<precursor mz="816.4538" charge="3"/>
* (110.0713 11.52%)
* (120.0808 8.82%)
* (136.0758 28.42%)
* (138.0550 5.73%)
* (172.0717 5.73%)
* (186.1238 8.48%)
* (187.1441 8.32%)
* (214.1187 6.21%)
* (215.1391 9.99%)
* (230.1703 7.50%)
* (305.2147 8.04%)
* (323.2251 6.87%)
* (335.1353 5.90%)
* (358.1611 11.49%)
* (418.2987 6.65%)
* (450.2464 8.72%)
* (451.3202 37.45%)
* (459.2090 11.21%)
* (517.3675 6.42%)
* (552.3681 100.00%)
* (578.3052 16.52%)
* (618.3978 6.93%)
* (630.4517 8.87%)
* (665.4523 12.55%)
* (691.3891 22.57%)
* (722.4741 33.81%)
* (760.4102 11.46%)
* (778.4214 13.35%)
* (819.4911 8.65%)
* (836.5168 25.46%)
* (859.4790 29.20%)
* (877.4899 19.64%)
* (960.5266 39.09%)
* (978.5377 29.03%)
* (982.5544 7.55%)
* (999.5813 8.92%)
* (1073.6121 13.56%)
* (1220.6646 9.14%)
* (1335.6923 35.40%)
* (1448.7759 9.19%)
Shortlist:
- NVVHQLSVTLEDLYNGITK[+304.2071] 0.99
Elemental formula: C103[13C]7H180N26[15N]2O34
Calculated monoisotopic mass: 2446.3392 Da
Error: +0.1 ppm
Cleavages seen: 15 of 18
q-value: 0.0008
Neutral mass: 2446.340 Da
Order taken from the database: N1-V2, V3-H4, L10-E11
Ion assignments:
y1 451.3202
y2 552.3681
y3 665.4523
y4 722.4741
y5 836.5168
y6 999.5813
b2 214.1187
b4 450.2464
b5 578.3052
b6 691.3891
b7 778.4214
b8 877.4899
b9 978.5377
b11 1220.6646
b12 1335.6923
b13 1448.7759
y5-NH3 819.4911
y6-NH3 982.5544
b7-H2O 760.4102
b8-H2O 859.4790
b9-H2O 960.5266
b10-H2O 1073.6121
a2 186.1238
NG internal 172.0717
TL-CO internal 187.1441
TL internal 215.1391
YNG internal 335.1353
LED internal 358.1611
TLED internal 459.2090
immonium H 110.0713
immonium Y 136.0758
intact tag 305.2147

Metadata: Organism of origin: Rattus norvegicus. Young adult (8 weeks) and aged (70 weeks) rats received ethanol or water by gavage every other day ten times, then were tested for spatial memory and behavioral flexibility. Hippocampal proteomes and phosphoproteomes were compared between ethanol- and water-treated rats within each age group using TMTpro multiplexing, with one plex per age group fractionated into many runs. Sample conditions: material: hippocampus; time: young adult (8 weeks old at start); tmt mix: ethanol gavage and water gavage rats; fraction: 9. The protein sample was treated with trypsin for digestion. Instrument | Q Exactive HF.